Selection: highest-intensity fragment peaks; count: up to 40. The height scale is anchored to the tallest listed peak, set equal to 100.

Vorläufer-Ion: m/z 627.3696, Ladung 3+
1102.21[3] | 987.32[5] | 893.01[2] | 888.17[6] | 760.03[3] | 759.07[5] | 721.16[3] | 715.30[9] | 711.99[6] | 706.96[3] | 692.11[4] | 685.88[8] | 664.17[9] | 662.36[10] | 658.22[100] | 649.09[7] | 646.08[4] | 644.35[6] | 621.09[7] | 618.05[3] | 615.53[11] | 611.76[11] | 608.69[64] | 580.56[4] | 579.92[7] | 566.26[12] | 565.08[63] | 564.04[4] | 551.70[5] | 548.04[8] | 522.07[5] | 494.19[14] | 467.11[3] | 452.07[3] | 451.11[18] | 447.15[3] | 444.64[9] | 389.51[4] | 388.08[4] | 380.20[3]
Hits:
1) [TMTpro]-DLLIEVDGGVNK[TMTpro] (secure)
Precursor mass error: -2.2 ppm
Explained intensity: 74%
Neutral mass: 1879.087 Da
Explained peaks: 451.11 [y1], 565.08 [y2], 664.17 [y3], 721.16 [y4], 389.51 [y5^2], 447.15 [y6^2], 646.08 [b3], 888.17 [b5], 444.64 [b5^2], 987.32 [b6], 494.19 [b6^2], 551.70 [b7^2], 608.69 [b9^2], 658.22 [b10^2], 715.30 [b11^2], 649.09 [b10-H2O^2], 452.07 [y1 M+1], 566.26 [y2 M+1]

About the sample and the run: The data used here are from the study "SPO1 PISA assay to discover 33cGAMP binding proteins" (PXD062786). Sample from Bacillus phage SPO1. Protein digestion was performed with trypsin. Spectra were recorded on Orbitrap Eclipse using CID fragmentation. Fragment tolerance: 0.5 m/z.